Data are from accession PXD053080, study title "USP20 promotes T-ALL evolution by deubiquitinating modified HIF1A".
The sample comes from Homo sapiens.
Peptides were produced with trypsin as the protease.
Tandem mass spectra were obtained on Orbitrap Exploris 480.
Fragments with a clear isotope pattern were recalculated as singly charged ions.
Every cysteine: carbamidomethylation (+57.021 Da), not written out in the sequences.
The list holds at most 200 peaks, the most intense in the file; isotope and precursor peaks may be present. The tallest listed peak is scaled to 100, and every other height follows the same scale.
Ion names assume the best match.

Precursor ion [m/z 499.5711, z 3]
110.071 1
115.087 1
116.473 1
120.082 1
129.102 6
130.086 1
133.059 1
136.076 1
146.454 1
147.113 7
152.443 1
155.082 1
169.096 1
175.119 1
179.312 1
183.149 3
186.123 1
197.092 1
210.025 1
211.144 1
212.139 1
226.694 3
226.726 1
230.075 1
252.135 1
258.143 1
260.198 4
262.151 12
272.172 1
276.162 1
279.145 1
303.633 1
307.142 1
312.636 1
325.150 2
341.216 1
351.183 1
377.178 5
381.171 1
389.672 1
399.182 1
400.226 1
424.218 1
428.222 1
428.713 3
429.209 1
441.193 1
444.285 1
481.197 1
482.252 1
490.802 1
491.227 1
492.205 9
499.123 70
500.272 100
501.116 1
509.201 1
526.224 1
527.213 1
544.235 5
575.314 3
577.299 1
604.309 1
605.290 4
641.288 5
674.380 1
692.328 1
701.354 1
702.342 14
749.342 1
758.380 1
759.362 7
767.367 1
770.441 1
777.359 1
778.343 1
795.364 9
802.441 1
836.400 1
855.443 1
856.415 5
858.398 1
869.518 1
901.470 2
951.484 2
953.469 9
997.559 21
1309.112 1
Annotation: 155.082 (PG internal), 169.096 (b2-NH3), 175.119 (y1), 183.149 (PI-CO internal), 186.123 (b2), 211.144 (PI internal), 230.075 (DN internal), 252.135 (PPG internal), 262.151 (y2), 312.636 (b6-NH3²⁺), 377.178 (y3), 389.672 (b8-NH3²⁺), 428.713 (y8²⁺), 492.205 (y4), 526.224 (b5-H2O), 527.213 (b5-NH3), 544.235 (b5), 577.299 (PPGPID internal), 605.290 (y5), 641.288 (b6), 702.342 (y6), 759.362 (y7), 767.367 (a8), 777.359 (b8-H2O), 778.343 (b8-NH3), 795.364 (b8), 856.415 (y8), 953.469 (y9)
Match: GKDNEPPGPIDN[+0.9840]SR
Confidence: near certain, 98%
Other contenders: n/a
PTMs: deamidation on N12 | Precursor error: +0.8 ppm | Intensity explained: 29% | Backbone bonds with an ion: 10 of 13 | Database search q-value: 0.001 | Protein's organism: Homo sapiens | Precursor neutral mass: 1495.691 Da